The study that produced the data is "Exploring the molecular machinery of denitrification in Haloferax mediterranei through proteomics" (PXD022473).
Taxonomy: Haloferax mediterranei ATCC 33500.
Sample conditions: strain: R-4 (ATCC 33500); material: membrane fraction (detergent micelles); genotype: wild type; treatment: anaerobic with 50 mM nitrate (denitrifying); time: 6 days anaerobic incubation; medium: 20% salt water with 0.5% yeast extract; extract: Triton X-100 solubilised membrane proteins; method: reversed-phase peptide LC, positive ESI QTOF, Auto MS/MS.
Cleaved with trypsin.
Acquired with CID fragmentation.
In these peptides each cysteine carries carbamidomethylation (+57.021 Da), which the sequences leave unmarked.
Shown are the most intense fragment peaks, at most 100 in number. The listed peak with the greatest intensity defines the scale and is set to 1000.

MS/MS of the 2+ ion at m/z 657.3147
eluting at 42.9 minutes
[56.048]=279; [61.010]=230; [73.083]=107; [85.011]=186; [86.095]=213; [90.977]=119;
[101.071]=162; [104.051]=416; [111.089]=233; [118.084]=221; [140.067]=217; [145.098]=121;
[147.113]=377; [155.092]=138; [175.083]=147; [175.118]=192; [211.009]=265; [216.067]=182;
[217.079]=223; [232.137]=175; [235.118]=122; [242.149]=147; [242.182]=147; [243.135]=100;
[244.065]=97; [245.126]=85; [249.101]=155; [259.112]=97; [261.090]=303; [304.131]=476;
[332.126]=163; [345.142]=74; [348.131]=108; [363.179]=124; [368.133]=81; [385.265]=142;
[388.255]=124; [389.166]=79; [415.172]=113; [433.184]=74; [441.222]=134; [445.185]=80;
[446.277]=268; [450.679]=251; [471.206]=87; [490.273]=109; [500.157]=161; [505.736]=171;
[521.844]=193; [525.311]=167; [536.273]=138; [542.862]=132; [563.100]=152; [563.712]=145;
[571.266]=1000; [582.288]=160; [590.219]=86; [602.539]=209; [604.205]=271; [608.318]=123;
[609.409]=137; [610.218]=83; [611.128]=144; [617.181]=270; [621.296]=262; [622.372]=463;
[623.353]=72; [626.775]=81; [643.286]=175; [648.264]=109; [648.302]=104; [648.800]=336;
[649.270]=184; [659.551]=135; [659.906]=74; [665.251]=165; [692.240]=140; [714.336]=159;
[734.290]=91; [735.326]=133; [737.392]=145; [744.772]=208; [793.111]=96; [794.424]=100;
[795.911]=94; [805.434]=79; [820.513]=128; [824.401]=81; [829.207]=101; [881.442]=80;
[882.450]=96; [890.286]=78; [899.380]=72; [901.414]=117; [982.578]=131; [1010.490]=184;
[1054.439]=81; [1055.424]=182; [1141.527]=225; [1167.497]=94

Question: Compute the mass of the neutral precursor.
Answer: Computed: 1312.615 Da. Method: (m/z − 1.00728) × 2.

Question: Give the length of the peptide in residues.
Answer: A total of 12 residues.

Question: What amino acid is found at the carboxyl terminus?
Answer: Lysine (K).

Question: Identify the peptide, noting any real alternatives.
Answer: TAMESGDPHQLK - 99%

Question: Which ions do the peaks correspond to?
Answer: [(571.266, "y10^2"), (304.131, "b3"), (622.372, "y5"), (104.051, "immonium M"), (147.113, "y1"), (648.800, "precursor-17^2"), (1141.527, "y10"), (86.095, "immonium L/I"), (1010.490, "y9"), (525.311, "y4"), (332.126, "int(AME)"), (101.071, "immonium Q"), (737.392, "y6"), (441.222, "y8^2"), (388.255, "y3"), (363.179, "int(PHQ)"), (145.098, "a2"), (415.172, "b4-18"), (648.302, "precursor-18^2"), (794.424, "y7"), (1167.497, "b11"), (1054.439, "b10"), (881.442, "y8")]

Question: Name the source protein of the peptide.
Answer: Dimethylsulfoxide reductase (dmsA, I3R6N8), residues 490 to 501 (other genes whose proteins hold it: 1).

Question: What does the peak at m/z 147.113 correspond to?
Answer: The signal at m/z 147.113 is annotated y1: the last residue (K), charge 1+.

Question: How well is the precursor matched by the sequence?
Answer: The theoretical m/z is 657.3114, which gives an error of +5.1 ppm.